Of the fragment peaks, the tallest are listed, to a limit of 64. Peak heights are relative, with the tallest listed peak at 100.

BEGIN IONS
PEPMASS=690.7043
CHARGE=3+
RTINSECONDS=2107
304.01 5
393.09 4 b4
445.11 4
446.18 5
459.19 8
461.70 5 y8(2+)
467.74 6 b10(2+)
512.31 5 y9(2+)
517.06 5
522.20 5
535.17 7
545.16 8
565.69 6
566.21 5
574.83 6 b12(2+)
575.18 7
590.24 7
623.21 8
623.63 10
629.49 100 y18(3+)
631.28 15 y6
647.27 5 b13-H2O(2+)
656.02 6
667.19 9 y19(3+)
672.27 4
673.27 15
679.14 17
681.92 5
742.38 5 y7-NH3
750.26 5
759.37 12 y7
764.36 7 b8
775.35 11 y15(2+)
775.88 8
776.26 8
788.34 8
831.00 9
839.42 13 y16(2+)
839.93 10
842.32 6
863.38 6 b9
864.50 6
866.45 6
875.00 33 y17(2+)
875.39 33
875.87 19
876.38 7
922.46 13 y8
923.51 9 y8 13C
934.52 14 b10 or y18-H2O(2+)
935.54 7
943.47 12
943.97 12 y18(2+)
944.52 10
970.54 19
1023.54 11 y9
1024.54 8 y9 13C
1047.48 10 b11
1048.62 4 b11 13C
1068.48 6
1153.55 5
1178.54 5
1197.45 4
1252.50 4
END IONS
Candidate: AIHAQGGEVALTYQGDALKK
Match confidence: confident, 99%
Modifications: none; Calculated mass: 2069.0906 Da; Matched intensity: 49%; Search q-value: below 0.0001

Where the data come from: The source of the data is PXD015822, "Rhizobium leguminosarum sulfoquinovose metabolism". The sample was sourced from Rhizobium cf. leguminosarum. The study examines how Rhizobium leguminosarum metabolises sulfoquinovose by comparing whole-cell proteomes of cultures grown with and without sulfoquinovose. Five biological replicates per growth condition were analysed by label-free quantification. Experimental condition: material: whole cell lysate; treatment: sulfoquinovose. Proteins were cut into peptides with trypsin. Run on LTQ Orbitrap Elite, fragmented with CID. MS2 resolution: low (0.5 m/z tolerance).